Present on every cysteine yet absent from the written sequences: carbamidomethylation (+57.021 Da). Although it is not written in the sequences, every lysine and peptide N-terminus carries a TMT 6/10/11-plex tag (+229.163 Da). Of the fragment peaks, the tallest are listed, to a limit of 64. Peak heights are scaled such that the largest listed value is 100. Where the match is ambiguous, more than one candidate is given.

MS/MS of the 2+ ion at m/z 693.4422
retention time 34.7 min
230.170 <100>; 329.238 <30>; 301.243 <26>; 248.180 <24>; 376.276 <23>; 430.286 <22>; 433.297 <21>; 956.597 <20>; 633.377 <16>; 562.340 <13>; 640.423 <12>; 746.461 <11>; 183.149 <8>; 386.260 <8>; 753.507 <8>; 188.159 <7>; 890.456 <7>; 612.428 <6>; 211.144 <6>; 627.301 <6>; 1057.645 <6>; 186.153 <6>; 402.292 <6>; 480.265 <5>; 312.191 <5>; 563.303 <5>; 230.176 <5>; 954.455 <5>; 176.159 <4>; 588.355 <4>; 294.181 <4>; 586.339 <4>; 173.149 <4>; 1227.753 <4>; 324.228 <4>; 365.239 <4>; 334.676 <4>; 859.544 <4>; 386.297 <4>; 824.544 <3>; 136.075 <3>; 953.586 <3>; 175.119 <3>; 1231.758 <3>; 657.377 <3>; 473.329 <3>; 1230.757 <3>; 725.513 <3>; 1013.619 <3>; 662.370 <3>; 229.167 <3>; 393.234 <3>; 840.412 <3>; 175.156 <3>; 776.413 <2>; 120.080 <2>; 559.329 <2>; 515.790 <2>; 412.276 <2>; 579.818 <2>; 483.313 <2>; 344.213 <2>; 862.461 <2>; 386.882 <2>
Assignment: VTPLLAEGK, probability 99%
Elemental formula: C58[13C]8H114N12[15N]2O17
Theoretical neutral mass: 1384.8695 Da
Matched intensity: 69%
Bonds covered: 8 of 8
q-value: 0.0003
From protein: Erythrocyte membrane protein band 4.1-like 2 (Epb41l2, A0A0G2K162)
Location: 595-603
Protein's organism: Rattus norvegicus
Residues whose order the peaks leave open: none
Fragment assignments: int PL-28 183.149 | int PL 211.144 | cleaved tag 230.170 | int TPL-18 294.181 | a1 301.243 | int TPL 312.191 | int PLL 324.228 | b1 329.238 | y1 376.276 | a2 402.292 | b2-18 412.276 | b2 430.286 | y2 433.297 | y3 562.340 | a4 612.428 | y4 633.377 | b4 640.423 | a5 725.513 | y5 746.461 | b5 753.507 | b6 824.544 | y6 859.544 | b7 953.586 | y7 956.597 | y8 1057.645

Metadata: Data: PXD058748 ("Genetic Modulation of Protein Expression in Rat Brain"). Species of origin: Rattus norvegicus. Recorded for this sample: material: whole brain. The digestion used trypsin. The spectra come from Orbitrap Fusion, and fragmentation was by HCD.